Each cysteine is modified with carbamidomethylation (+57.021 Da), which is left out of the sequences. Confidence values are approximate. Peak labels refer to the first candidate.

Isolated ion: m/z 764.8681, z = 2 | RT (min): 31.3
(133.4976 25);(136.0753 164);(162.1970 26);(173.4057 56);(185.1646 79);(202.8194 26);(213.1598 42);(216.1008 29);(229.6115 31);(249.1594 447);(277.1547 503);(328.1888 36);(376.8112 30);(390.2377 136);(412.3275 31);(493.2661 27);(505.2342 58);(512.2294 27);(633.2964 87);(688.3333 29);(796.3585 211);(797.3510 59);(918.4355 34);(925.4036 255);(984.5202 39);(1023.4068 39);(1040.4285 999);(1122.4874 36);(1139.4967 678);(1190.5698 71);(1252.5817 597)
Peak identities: 505.2342 y4, 633.2964 y5, 796.3585 y6, 925.4036 y7, 1040.4285 y8, 1139.4967 y9, 1252.5817 y10, 277.1547 b2, 390.2377 b3, 1023.4068 y8-NH3, 249.1594 a2, 185.1646 internal LV-CO, 213.1598 internal LV, 328.1888 internal LVD, 136.0753 imm Y
Rank 1: YLLVDEYQDTNR
Estimated confidence: very strong
Modifications: none
Chemical formula: C67H101N17O24
Monoisotopic mass: 1527.7205 Da
Error: +0.7 ppm
Explained intensity: 88%
Backbone bonds with an ion: 7 of 11
From protein: ATP-dependent DNA helicase UvrD1 (pcrA, A0A0D8FX22)
Precursor neutral mass: 1527.722 Da

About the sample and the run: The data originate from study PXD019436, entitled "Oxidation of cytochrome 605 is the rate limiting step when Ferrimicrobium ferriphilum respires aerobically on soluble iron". Source organism: Ferrimicrobium acidiphilum DSM 19497. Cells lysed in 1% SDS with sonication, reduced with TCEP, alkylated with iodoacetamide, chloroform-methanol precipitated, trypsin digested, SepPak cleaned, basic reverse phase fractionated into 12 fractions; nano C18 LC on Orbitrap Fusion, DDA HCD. Recorded for this sample: strain: DSM 19497; material: cells. Protease for the digest: trypsin. Which instrument and fragmentation? Orbitrap Fusion and HCD.